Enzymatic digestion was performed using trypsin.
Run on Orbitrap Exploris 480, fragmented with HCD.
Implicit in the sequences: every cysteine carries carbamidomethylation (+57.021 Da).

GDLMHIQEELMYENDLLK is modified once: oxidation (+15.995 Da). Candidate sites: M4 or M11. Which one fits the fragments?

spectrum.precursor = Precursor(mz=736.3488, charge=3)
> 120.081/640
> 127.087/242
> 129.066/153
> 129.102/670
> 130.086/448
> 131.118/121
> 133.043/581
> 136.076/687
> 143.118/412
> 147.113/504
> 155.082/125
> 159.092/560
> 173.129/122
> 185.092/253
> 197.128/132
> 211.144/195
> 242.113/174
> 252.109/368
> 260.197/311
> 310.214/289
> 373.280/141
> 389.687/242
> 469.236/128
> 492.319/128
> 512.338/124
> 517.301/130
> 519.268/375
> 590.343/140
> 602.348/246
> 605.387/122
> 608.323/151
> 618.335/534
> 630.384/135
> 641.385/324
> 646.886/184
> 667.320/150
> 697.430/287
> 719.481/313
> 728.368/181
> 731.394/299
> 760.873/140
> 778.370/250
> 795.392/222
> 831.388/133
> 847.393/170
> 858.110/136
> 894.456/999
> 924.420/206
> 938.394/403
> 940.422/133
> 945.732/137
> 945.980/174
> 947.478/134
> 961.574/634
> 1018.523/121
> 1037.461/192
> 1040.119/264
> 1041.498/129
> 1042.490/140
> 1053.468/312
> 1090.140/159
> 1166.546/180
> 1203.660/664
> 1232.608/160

Localized to M11: GDLMHIQEELM[+15.9949]YENDLLK. b7 at 795.392, b8 at 924.420 and b9 at 1053.468 can be matched with the modification on M11, but not with it on M4.

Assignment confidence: very high
Labelled peaks:
129.102 y1-H2O
130.086 y1-NH3
136.076 imm Y
147.113 y1
260.197 y2
373.280 y3
389.687 b7-NH3^2+
602.348 y5
667.320 b6
731.394 y6
795.392 b7
894.456 y7
924.420 b8
1041.498 y8
1053.468 b9
1166.546 b10